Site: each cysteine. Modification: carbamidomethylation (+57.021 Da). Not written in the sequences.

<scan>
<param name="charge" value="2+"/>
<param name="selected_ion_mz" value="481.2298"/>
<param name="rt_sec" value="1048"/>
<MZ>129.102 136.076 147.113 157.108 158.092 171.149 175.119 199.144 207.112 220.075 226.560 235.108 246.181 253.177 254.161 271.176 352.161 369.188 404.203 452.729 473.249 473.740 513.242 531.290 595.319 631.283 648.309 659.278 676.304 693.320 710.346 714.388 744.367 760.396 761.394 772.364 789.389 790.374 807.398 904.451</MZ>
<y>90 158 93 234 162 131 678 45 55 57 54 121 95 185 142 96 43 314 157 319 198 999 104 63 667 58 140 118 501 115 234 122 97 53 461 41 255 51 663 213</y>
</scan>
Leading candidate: CSPSLNQR (tentative, 55%)
Measured neutral mass: 960.445 Da
Fragment annotation: {"175.119": "y1+", "714.388": "y6+", "659.278": "b6+", "157.108": "y1-H2O+", "158.092": "y1-NH3+", "220.075": "a2+", "631.283": "a6+"}

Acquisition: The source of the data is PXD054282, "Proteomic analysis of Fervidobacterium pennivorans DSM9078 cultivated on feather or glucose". The sample was prepared from Fervidobacterium pennivorans DSM 9078. Recorded for this sample: strain: DSM 9078; genome: CP003260. The proteins had been digested by trypsin. Source instrument: Orbitrap Exploris 480.